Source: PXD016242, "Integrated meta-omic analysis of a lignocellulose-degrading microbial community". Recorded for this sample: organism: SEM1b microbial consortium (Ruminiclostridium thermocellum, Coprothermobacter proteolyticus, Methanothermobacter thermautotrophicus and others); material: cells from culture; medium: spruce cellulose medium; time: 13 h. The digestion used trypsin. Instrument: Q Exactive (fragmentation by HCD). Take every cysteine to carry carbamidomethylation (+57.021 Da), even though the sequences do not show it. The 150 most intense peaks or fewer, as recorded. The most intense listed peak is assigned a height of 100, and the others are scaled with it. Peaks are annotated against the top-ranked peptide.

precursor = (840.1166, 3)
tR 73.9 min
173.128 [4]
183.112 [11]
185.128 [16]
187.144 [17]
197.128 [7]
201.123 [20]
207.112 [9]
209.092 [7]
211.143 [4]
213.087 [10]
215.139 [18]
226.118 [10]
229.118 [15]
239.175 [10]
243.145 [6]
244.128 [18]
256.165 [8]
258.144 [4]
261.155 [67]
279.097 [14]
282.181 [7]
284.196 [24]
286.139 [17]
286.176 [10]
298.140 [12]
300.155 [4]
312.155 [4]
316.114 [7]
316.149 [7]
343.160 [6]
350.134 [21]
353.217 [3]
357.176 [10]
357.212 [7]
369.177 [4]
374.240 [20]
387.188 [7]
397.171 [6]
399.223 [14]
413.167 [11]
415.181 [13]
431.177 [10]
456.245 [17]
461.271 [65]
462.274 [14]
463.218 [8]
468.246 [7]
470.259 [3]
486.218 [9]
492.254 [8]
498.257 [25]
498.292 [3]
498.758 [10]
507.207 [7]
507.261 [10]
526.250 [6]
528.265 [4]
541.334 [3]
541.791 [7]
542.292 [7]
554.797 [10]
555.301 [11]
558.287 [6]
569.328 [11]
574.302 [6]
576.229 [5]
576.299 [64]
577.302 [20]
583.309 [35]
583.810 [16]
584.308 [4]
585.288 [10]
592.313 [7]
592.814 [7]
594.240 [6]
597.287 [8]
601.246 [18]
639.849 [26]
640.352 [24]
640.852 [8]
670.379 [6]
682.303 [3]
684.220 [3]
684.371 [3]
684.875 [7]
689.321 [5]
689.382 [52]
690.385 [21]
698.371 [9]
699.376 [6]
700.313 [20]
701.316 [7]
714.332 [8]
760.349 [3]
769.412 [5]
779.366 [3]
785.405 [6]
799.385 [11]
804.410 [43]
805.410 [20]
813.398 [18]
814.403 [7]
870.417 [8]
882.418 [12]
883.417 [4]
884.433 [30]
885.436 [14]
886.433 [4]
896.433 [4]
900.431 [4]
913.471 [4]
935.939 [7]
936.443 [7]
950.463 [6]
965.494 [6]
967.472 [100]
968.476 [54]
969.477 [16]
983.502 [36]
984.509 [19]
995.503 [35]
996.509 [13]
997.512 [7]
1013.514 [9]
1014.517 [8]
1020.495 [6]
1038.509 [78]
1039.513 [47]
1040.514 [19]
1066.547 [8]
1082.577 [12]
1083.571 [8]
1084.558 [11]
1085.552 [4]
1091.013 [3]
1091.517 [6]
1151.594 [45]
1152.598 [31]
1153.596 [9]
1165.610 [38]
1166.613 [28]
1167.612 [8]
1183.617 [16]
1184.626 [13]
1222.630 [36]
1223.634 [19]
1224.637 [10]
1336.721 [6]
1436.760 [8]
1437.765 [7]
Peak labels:
- y2, 261.16
- y3, 374.24
- y4, 461.27
- y5, 576.30
- y6, 689.38
- y7, 804.41
- y8, 967.47
- y9, 1038.51
- y10, 1151.59
- y11, 1222.63
- y13, 1436.76
- b3, 284.20
- b4, 399.22
- b5, 456.25
- b6, 569.33
- b7, 698.37
- b8, 769.41
- b9, 884.43
- b10, 983.50
- b11, 1082.58
- b12, 1183.62
- y2-H2O, 243.15
- y2-NH3, 244.13
- y3-NH3, 357.21
- y5-H2O, 558.29
- y9-H2O, 1020.50
- b10-H2O, 965.49
- b12-H2O, 1165.61
- a6, 541.33
- a7, 670.38
- internal VT-CO, 173.13
- internal VT-H2O, 183.11
- internal LA, 185.13
- internal TL-CO, 187.14
- internal TL-H2O, 197.13
- internal VT, 201.12
- internal TL, 215.14
- internal ID, 229.12
- internal ALA, 256.17
- internal YD, 279.10
- internal IDG, 286.14
- internal TLA, 286.18
- internal IDS-H2O, 298.14
- internal GLE, 300.16
- internal EAD, 316.11
- internal IDS, 316.15
- internal AYD, 350.13
- internal DGLE, 415.18
- internal DIDS, 431.18
- internal LAYD, 463.22
- internal YDID, 507.21
- y4 isotope, 462.27
- y5 isotope, 577.30
- y6 isotope, 690.39
- b7 isotope, 699.38
- y7 isotope, 805.41
- b9 isotope, 885.44
- b9 2nd isotope, 886.43
- y8 isotope, 968.48
- y8 2nd isotope, 969.48
- b10 isotope, 984.51
- y9 isotope, 1039.51
- y9 2nd isotope, 1040.51
- y10 isotope, 1152.60
- y10 2nd isotope, 1153.60
- b12-H2O isotope, 1166.61
- b12-H2O 2nd isotope, 1167.61
- b12 isotope, 1184.63
- y11 isotope, 1223.63
- y11 2nd isotope, 1224.64
- y13 isotope, 1437.77
Candidates:
1. AVIDGLEADVVTLALAYDIDSINK (almost certain)
Bonds covered: 20 of 23; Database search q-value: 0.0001; From protein: Sulfate ABC transporter, periplasmic sulfate-binding protein (Cthe_2531, A3DIF4); Position in protein: 95-118; Species: Acetivibrio thermocellus; Residues the ladder does not order: A1-I3, N23-K24